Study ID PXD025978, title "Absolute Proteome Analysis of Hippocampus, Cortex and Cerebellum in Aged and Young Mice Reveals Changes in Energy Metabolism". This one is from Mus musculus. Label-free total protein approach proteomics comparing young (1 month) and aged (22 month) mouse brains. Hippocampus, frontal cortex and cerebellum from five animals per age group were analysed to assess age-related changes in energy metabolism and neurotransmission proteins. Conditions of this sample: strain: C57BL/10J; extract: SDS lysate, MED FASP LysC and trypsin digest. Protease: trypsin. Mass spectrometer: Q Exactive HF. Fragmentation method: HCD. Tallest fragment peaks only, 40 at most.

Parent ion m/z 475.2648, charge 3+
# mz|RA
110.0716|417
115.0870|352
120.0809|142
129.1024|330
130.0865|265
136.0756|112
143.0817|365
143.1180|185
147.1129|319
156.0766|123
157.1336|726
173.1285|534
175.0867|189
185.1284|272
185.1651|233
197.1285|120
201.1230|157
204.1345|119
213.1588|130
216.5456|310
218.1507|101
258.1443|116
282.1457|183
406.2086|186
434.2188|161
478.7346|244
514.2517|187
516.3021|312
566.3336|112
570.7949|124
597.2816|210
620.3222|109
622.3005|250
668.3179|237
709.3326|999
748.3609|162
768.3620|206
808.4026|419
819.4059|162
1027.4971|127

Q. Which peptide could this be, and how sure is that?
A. ALVIAHNNIEMAK
Confidence in the match: strong, 90%
Other candidates: -

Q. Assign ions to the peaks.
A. y1 (147.1129) | y2 (218.1507) | y7 (819.4059) | y8^2 (478.7346) | y9 (1027.4971) | y9^2 (514.2517) | y10^2 (570.7949) | y11^2 (620.3222) | b2 (185.1284) | y1-H2O (129.1024) | y1-NH3 (130.0865) | y2-NH3 (201.1230) | a2 (157.1336) | imm H (110.0716)

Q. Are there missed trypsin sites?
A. None.

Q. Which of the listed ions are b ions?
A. b2.

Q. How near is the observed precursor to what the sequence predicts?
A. We calculate m/z 475.2624, so the error is +5.1 ppm.